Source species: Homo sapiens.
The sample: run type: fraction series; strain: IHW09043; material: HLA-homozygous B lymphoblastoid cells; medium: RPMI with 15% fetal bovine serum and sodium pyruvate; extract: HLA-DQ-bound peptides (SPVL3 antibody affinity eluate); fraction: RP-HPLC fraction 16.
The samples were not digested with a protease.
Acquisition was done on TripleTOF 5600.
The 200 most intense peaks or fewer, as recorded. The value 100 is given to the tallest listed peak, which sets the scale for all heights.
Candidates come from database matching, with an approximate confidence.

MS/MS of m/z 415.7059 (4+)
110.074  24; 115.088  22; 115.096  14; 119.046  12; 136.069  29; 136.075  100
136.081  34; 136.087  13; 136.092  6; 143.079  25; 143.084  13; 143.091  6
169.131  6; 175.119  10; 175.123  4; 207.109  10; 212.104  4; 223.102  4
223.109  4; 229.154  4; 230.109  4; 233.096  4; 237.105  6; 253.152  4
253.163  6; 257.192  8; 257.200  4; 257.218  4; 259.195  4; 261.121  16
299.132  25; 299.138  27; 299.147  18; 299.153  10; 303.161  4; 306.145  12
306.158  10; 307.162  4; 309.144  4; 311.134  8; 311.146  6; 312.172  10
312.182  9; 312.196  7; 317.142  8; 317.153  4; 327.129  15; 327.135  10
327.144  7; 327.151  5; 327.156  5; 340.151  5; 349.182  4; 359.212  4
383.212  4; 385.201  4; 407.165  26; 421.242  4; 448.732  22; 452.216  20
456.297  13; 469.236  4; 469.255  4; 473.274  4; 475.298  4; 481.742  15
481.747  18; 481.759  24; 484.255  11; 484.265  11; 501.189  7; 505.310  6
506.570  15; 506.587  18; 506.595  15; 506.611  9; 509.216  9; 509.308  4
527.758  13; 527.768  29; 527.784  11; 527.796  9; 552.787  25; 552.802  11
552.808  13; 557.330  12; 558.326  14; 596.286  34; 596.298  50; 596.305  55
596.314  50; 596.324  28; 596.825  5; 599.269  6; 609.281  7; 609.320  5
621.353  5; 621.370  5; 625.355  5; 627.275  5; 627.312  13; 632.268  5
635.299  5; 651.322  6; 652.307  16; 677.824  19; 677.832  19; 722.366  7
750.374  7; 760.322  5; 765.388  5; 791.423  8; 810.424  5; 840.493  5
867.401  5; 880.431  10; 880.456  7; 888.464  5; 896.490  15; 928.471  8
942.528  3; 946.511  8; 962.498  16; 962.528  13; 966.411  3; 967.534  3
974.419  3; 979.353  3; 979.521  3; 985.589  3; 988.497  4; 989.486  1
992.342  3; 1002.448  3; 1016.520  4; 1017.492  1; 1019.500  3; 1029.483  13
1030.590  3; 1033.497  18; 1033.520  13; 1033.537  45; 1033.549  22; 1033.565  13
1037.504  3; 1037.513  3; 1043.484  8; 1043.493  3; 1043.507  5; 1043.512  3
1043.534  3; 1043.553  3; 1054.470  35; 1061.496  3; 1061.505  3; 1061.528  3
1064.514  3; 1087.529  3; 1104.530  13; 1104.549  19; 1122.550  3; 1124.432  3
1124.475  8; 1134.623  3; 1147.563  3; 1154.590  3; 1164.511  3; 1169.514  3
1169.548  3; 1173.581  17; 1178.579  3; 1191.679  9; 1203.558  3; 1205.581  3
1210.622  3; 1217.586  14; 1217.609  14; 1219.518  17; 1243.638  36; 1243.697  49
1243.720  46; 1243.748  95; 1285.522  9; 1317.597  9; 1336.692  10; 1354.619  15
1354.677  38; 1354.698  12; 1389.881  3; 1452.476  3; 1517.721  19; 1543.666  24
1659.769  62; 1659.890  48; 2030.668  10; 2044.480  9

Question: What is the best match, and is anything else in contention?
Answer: AAYYSAAGPRPGADRH
Confidence in the match: 99%

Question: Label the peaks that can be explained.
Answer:
- 136.075: imm(Y)
- 596.305: y12++
- 1033.537: y10+
- 1354.677: y13+
- 552.787: y11++
- 110.074: imm(H)
- 115.088: a2+
- 452.216: y13+++
- 1104.549: y11+
- 677.832: y13++
- 1517.721: y14+
- 506.587: y14+++
- 481.747: y9++
- 1173.581: y12-H2O+
- 652.307: y6+
- 962.498: y9+
- 143.084: b2+
- 306.145: b3+
- 1336.692: y13-H2O+
- 312.182: y2+
- 791.423: y7-NH3+
- 609.281: b6-H2O+
- 750.374: y14-H2O++
- 888.464: y8-NH3+
- 635.299: y6-NH3+
- 627.275: b6+
- 230.109: int SAA
- 212.104: int SAA-H2O
- 1016.520: y10-NH3+
- 1087.529: b11-H2O+

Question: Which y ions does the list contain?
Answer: y2, y6, y9, y10, y11, y12, y13 and y14.

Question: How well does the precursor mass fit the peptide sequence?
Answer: The mass error is +1.9 ppm, as the calculated m/z is 415.7051.

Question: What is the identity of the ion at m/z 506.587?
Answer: It is y14+++ at m/z 506.587: the last 14 residues (YYSAAGPRPGADRH), charge 3+.

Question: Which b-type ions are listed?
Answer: b2, b3 and b6.